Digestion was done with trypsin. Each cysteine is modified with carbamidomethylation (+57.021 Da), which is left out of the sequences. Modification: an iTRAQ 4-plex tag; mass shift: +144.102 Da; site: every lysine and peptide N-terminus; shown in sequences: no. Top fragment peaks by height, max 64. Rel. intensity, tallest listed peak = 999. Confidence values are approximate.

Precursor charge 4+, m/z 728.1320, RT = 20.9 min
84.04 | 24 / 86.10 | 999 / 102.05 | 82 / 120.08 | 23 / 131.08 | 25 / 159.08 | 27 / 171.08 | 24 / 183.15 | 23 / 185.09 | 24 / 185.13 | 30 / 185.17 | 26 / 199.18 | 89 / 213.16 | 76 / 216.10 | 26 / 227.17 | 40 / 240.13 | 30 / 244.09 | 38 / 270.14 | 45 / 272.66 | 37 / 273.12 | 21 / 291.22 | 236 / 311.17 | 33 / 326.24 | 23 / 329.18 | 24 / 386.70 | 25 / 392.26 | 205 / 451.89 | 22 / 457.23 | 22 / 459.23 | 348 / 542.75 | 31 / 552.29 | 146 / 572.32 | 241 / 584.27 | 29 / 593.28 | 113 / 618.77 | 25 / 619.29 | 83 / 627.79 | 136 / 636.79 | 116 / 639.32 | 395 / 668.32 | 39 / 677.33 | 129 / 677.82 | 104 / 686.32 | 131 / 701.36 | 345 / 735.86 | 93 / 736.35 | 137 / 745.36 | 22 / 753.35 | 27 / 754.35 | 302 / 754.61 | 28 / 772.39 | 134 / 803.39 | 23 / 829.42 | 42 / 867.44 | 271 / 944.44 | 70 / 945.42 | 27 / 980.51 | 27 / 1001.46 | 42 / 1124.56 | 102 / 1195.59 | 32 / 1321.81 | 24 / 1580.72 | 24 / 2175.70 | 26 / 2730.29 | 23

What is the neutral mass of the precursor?
Neutral mass: 2908.499 Da; formula: (m/z − 1.00728) × 4.

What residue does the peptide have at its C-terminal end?
K (lysine).

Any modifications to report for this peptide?
Modifications to report: none.

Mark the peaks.
84.04: immonium E-H2O; 86.10: immonium L/I; 102.05: immonium E; 131.08: int GT-CO; 159.08: int GT; 185.13: int IA; 185.17: int VI-CO; 199.18: int II-CO; 213.16: int VI; 216.10: int AGS; 227.17: int II; 244.09: int QD; 291.22: y1; 326.24: int VII; 329.18: int IAGS; 392.26: y2; 459.23: b3; 552.29: y3; 572.32: b4; 639.32: y4; 701.36: b5; 736.35: y5-H2O; 754.35: y5; 772.39: b6; 829.42: b7; 867.44: y6; 944.44: b8; 980.51: y7; 1001.46: b9; 1124.56: y9; 1195.59: y10

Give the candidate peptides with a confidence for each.
AQDIEAGDGTTSVVIIAGSLLDSCTK (99%)

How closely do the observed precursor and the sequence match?
The theoretical m/z is 728.1309, which gives an error of +1.6 ppm.